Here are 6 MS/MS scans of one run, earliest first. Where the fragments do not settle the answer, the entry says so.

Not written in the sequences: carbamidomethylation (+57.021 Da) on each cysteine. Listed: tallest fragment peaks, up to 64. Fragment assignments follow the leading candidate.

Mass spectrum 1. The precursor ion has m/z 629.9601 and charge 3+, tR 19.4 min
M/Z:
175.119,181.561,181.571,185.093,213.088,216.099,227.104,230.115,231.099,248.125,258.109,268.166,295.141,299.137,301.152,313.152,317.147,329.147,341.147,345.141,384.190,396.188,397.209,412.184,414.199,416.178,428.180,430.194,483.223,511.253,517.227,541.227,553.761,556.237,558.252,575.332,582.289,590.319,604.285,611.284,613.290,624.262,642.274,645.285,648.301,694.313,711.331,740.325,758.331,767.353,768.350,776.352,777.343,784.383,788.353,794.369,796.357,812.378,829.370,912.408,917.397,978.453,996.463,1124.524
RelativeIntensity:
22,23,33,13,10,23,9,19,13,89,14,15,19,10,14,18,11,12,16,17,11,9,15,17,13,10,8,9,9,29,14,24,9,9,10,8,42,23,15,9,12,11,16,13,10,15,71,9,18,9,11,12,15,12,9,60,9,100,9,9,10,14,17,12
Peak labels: internal PS (185.093), internal SQ (216.099), internal PE (227.104), y2-H2O+ (230.115), y2-NH3+ (231.099), y2+ (248.125), internal QE (258.109), b2+ (268.166), internal PSQ-H2O (295.141), internal SQT-H2O (299.137), y3-H2O+ (301.152), internal PSQ (313.152), internal SQT (317.147), internal QEA (329.147), internal PEN (341.147), internal SQE (345.141), b3+ (397.209), internal PENA (412.184), internal TPSQ (414.199), internal NAET (416.178), y4-H2O+ (430.194), b4+ (511.253), internal PENAE (541.227), b10-H2O++ (553.761), y5-H2O+ (558.252), b5+ (582.289), b11-H2O++ (604.285), b11++ (613.290), internal PENAET (642.274), y6-H2O+ (645.285), b6+ (711.331), b14-H2O++ (776.352), a7+ (784.383), b7-H2O+ (794.369), b7+ (812.378), b9-H2O+ (978.453), b9+ (996.463), b10+ (1124.524)
Best hit: K(+42.01)PENAETPSQTSQEATQ
Conf.: 0.99
Elemental formula: C76H122N22O34 | Organism: Saccharomyces cerevisiae | Stretches of unproven order: K1-P2, P8-S9, S12-A15, T16-Q17

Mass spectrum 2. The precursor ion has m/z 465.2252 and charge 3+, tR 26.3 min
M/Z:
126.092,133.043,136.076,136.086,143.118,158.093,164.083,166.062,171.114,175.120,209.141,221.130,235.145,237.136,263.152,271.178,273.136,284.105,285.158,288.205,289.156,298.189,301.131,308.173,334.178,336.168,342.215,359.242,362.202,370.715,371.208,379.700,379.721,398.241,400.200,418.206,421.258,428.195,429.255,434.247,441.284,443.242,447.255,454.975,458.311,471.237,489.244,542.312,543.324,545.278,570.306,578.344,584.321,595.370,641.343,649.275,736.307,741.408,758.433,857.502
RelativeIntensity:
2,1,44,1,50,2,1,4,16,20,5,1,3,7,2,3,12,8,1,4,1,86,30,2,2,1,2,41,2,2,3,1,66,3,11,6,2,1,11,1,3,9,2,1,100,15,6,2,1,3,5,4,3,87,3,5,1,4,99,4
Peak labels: imm. C(cam) (133.043), y1-NH3+ (158.093), y1+ (175.120), b3+ (398.241), y4-H2O+ (400.200), y4+ (418.206), y5-H2O+ (471.237), y5+ (489.244), b4+ (545.278), y6+ (649.275), y7+ (736.307)
Best hit: (+42.01)-INKM(+15.99)LSCAGADR
Conf.: 0.65
Runners-up: INK(+42.01)M(+15.99)LSCAGADR (0.25)
Organism: Saccharomyces cerevisiae

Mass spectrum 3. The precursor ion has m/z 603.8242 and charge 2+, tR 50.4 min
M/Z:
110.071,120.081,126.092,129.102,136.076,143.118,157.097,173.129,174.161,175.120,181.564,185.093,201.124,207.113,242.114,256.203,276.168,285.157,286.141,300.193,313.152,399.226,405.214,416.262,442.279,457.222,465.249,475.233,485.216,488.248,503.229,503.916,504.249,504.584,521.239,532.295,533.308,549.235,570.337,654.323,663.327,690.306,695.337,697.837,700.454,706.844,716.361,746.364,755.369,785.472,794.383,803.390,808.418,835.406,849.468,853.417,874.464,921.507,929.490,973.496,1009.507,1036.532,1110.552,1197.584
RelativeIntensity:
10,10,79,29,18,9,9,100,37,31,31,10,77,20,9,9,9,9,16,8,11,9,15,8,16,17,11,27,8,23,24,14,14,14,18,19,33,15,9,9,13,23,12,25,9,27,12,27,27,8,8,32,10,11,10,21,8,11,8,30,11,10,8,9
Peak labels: imm. K(ac)-NH3 (126.092), y1-H2O+ (129.102), imm. Y (136.076), a1+ (143.118), b2+ (286.141), b3+ (399.226), y6+ (695.337), y7+ (808.418), y8+ (921.507), y9+ (1036.532)
Best hit: K(+42.01)DLLDYAAQK
Conf.: 0.90
Elemental formula: C54H87N13O18 | Organism: Saccharomyces cerevisiae | Stretches of unproven order: D5-K10

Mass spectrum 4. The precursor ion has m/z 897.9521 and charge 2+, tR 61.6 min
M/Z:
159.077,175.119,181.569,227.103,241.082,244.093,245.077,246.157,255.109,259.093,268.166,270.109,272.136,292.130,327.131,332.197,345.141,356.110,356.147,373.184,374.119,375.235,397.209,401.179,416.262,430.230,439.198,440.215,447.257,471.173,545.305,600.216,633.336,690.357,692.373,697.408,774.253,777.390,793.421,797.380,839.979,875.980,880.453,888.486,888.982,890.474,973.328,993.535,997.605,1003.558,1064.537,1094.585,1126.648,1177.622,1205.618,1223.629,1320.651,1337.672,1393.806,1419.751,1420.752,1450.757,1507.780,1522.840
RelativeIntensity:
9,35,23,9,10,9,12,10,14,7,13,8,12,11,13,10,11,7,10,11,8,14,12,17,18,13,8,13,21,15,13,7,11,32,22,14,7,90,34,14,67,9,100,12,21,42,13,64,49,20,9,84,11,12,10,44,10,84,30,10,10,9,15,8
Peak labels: b2+ (159.077), y1+ (175.119), internal NE (244.093), y2+ (246.157), b3-H2O+ (270.109), b4-H2O+ (327.131), b4+ (345.141), y3+ (416.262), b5-H2O+ (440.215), y4+ (545.305), y5+ (692.373), y6+ (793.421), y7+ (880.453), y8+ (993.535), y9+ (1094.585), y10-H2O+ (1205.618), y10+ (1223.629), y11-NH3+ (1320.651), y11+ (1337.672), y12+ (1450.757), y13+ (1507.780)
Best hit: GTEGLNETLSTFEK(+42.01)AR
Conf.: 0.99
Elemental formula: C76H123N21O29 | Organism: Saccharomyces cerevisiae | Stretches of unproven order: G1-T2

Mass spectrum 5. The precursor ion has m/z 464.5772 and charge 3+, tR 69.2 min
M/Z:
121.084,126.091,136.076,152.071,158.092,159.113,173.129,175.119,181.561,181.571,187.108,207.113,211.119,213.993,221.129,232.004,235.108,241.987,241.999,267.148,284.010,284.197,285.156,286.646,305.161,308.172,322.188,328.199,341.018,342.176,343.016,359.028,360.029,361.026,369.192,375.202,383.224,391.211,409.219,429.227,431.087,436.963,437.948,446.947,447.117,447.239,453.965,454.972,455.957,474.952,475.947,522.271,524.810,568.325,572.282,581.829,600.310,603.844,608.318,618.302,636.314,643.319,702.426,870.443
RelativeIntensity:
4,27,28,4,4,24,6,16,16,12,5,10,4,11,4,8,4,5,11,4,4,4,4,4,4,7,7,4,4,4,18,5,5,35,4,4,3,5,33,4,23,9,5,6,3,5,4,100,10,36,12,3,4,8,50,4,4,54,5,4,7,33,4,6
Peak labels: imm. K(ac)-NH3 (126.091), imm. Y (136.076), y1-NH3+ (158.092), y1+ (175.119), a2+ (267.148), internal GK(+42.01)G (285.156), y4++ (286.646), y2-NH3+ (305.161), y2+ (322.188), internal GK(+42.01)GG (342.176), b7++ (375.202), y3-H2O+ (391.211), y3+ (409.219), b4+ (522.271), y4+ (572.282), a6+ (608.318), b6-H2O+ (618.302), b6+ (636.314), y5+ (643.319), y8+ (870.443)
Best hit: FFGK(+42.01)GGLAYSFR
Conf.: 0.95
Runners-up: (+42.01)-FFGKGGLAYSFR (0.05)
Elemental formula: C68H94N16O16 | Organism: Saccharomyces cerevisiae | Stretches of unproven order: F1-K4

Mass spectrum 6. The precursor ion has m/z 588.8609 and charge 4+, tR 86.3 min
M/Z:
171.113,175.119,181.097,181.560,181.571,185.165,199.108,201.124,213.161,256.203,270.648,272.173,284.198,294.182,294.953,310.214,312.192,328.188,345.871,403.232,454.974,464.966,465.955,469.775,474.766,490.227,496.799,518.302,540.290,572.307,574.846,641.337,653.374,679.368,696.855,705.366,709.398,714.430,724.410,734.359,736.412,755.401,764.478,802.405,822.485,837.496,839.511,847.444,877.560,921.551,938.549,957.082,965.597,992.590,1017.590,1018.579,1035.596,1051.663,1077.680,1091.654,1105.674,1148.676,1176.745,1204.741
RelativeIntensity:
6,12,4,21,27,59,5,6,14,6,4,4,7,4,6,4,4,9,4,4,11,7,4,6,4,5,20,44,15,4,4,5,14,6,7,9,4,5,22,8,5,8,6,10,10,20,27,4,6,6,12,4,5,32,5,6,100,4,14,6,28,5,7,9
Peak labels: internal PT-CO (171.113), y1+ (175.119), internal PT-H2O (181.097), a2+ (185.165), internal PT (199.108), b2+ (213.161), internal LK(+42.01)-CO (256.203), y4++ (270.648), internal LK(+42.01) (284.198), internal IPT-H2O (294.182), internal IPT (312.192), b3+ (328.188), y9+++ (345.871), y3+ (403.232), y8++ (469.775), y9++ (518.302), y4+ (540.290), y10++ (574.846), y5+ (653.374), y6+ (724.410), y7+ (837.496), b8+ (921.551), y8+ (938.549), y9-NH3+ (1018.579), y9+ (1035.596), y10+ (1148.676), a10+ (1176.745), b10+ (1204.741)
Best hit: LVDLNRPLLK(+42.01)IPTLAIHLDR
Conf.: 0.99
Elemental formula: C108H186N30O28 | Organism: Saccharomyces cerevisiae | Stretches of unproven order: L1-V2, L4-L8, L9-K10, L18-D19

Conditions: The material is from Saccharomyces cerevisiae. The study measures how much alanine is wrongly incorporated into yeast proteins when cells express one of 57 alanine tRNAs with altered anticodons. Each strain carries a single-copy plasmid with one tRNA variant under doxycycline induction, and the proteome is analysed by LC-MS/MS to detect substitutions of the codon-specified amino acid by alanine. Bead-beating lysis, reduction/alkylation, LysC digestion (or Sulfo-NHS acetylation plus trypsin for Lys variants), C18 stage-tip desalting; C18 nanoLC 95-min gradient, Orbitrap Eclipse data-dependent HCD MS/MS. Conditions of this sample: material: cells; medium: medium lacking leucine and uracil. Digest: trypsin. Instrument: Orbitrap Eclipse; fragmentation: HCD.